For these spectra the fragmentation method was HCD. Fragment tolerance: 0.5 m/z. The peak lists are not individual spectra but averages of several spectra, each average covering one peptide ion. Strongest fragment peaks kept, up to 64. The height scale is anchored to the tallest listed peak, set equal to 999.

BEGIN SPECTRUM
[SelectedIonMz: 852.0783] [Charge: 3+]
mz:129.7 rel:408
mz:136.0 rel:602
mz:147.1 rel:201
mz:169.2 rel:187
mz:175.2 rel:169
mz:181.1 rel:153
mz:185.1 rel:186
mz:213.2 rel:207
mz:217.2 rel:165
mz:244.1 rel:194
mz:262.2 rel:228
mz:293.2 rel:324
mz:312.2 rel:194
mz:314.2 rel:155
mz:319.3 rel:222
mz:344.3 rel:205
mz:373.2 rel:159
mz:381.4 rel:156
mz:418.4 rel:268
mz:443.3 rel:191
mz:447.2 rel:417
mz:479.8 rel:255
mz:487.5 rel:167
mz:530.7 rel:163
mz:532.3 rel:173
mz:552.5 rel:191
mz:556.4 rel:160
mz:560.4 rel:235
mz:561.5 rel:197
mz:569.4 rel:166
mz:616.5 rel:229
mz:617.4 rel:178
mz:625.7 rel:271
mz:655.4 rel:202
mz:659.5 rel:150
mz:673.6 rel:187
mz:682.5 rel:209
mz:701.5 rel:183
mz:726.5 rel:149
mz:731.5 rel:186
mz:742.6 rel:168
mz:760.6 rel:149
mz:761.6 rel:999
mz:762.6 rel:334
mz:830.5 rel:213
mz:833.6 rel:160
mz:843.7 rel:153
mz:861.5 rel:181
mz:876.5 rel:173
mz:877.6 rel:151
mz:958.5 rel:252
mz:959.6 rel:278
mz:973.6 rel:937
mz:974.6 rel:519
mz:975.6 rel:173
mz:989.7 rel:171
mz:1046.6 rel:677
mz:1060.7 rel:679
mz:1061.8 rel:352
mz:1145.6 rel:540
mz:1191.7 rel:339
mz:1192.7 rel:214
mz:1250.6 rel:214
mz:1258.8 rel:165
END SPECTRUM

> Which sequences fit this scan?
NM[Oxidation]KPVDQEYELMSPDPFVVATK
ID confidence: 0.99

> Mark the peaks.
136.0 Y immonium
147.1 y1
244.1 b2-H2O or b4²⁺
262.2 b2
319.3 y3
373.2 b3-NH3
381.4 y7²⁺
418.4 y4
479.8 b8²⁺
487.5 y9²⁺ or b4
569.4 b5-NH3
682.5 b11²⁺
701.5 b6
761.6 y7
762.6 y7 M+1
876.5 y8
958.5 b8
973.6 y9
974.6 y9 M+1
1060.7 y10
1061.8 y10 M+1
1191.7 y11
1192.7 y11 M+1
1250.6 b10

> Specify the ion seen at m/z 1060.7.
Identity of m/z 1060.7: y10 - the last 10 residues (SPDPFVVATK), charge 1+.